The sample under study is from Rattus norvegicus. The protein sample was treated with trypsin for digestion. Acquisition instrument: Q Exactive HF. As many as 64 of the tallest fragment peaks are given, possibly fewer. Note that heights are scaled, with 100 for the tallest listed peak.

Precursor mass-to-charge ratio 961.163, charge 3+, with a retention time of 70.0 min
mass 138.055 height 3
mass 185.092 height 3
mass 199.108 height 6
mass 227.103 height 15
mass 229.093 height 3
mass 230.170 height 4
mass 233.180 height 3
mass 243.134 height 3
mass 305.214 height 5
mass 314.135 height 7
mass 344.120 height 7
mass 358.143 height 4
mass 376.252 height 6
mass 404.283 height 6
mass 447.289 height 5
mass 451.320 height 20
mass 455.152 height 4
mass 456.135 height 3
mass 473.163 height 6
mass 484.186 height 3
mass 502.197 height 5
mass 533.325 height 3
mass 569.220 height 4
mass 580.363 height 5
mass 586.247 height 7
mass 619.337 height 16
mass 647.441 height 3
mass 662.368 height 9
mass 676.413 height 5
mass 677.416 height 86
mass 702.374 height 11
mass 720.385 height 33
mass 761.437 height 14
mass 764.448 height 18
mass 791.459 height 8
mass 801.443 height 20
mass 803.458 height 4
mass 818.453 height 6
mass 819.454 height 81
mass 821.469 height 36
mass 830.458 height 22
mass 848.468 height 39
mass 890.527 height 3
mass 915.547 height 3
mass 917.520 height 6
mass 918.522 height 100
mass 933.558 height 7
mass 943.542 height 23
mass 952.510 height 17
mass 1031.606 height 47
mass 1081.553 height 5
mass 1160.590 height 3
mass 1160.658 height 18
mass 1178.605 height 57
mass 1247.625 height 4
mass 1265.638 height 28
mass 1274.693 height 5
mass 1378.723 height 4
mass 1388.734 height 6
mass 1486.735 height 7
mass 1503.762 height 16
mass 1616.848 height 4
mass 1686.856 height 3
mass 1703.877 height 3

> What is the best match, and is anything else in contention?
(tmtpro)-AAGDTVVIENNDISPEMGSPEK(tmtpro) - 99%

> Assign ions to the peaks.
185.092 internal SP; 199.108 internal PE-CO; 227.103 internal PE; 229.093 internal NN; 243.134 internal IE; 305.214 cleaved tag; 314.135 internal SPE; 344.120 internal NND; 358.143 internal PEM; 376.252 b1; 447.289 b2; 451.320 y1; 473.163 internal ENND; 502.197 internal PEMGS; 580.363 y2; 619.337 b4; 677.416 y3; 702.374 b5-H2O; 720.385 b5; 764.448 y4; 791.459 a6; 801.443 b6-H2O; 803.458 y5-H2O; 819.454 b6; 821.469 y5; 890.527 a7; 918.522 b7; 952.510 y6; 1031.606 b8; 1081.553 y7; 1160.590 y8-H2O; 1160.658 b9; 1178.605 y8; 1247.625 y9-H2O; 1265.638 y9; 1274.693 b10; 1378.723 y10; 1388.734 b11; 1486.735 b12-NH3; 1503.762 b12; 1616.848 b13; 1686.856 b14-NH3; 1703.877 b14

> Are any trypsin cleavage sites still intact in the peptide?
There are none.

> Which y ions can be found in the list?
y1, y2, y3, y4, y5, y6, y7, y8, y9 and y10.